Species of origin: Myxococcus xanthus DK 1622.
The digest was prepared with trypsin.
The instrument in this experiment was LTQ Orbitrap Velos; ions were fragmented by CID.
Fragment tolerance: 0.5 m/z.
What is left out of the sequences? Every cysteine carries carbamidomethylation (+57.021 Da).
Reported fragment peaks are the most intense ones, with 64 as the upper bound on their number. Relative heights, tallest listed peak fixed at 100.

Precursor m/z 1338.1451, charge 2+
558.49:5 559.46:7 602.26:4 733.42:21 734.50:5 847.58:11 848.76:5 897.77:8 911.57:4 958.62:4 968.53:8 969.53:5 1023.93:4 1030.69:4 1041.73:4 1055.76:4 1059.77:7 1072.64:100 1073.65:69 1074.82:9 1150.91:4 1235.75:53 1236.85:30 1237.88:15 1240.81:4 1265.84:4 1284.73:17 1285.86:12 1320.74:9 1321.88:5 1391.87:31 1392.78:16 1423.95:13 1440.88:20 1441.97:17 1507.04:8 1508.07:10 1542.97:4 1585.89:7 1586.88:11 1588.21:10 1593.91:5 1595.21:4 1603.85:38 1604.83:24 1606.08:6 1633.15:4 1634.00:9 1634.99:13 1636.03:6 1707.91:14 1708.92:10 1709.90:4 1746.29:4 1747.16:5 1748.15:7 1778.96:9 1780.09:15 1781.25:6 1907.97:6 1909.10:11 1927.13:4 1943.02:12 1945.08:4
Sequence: APEFLPLEANSDGVYPQNPFLSNR
Confidence in the match: 0.90
Alternatives: none
Molecular formula: C121H179N31O38
Precursor mass error: -10.1 ppm
Explained intensity: 72%
Species: Myxococcus xanthus
Neutral mass: 2674.276 Da
Fragment assignments: 558.49 is b5; 733.42 is y6; 734.50 is y6 iso1; 847.58 is y7; 848.76 is y7 iso1; 897.77 is b8; 958.62 is y8-NH3; 968.53 is b9; 969.53 is b9 iso1; 1055.76 is y9-NH3; 1059.77 is y19++; 1072.64 is y9; 1073.65 is y9 iso1; 1235.75 is y10; 1236.85 is y10 iso1; 1284.73 is b12; 1285.86 is b12 iso1; 1391.87 is y12; 1392.78 is y12 iso1; 1440.88 is b14; 1441.97 is b14 iso1; 1585.89 is b15-H2O; 1586.88 is b15-NH3; 1593.91 is y14; 1603.85 is b15; 1604.83 is b15 iso1; 1707.91 is y15; 1708.92 is y15 iso1; 1778.96 is y16; 1907.97 is y17; 1943.02 is b18